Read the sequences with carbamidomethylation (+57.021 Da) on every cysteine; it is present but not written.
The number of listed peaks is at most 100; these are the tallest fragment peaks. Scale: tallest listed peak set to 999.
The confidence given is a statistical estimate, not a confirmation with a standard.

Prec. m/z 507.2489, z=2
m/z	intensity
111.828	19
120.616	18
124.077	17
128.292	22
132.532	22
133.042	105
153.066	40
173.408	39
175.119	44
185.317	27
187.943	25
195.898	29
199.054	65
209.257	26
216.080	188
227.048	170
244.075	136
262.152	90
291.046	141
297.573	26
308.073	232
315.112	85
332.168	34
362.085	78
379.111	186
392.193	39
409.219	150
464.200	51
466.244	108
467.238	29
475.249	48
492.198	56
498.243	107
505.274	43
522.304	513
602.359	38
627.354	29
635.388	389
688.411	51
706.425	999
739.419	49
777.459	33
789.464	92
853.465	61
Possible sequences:
1) CM[+15.9949]AILFSR (almost certain, 99%)
Modified residues: oxidation on M2 | Elemental formula: C43H72N12O12S2 | Theoretical neutral mass: 1012.4834 Da | Mass error: -0.2 ppm | Bond coverage: 7 of 7 | Stretches of unproven order: none
Fragment annotation:
* 133.042 = a(1)
* 175.119 = y(1)
* 244.075 = b(2)-CH4SO
* 262.152 = y(2)
* 308.073 = b(2)
* 315.112 = b(3)-CH4SO
* 379.111 = b(3)
* 392.193 = y(3)-NH3
* 409.219 = y(3)
* 464.200 = a(4)
* 475.249 = p-CH4SO++
* 492.198 = b(4)
* 498.243 = p-H2O++
* 505.274 = y(4)-NH3
* 522.304 = y(4)
* 635.388 = y(5)
* 688.411 = y(6)-H2O
* 706.425 = y(6)
* 789.464 = y(7)-CH4SO
* 853.465 = y(7)

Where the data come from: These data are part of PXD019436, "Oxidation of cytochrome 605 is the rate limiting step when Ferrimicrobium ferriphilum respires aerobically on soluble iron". Organism(s): Ferrimicrobium acidiphilum DSM 19497. Proteolysis: trypsin. Acquisition details: instrument Orbitrap Fusion, fragmentation HCD.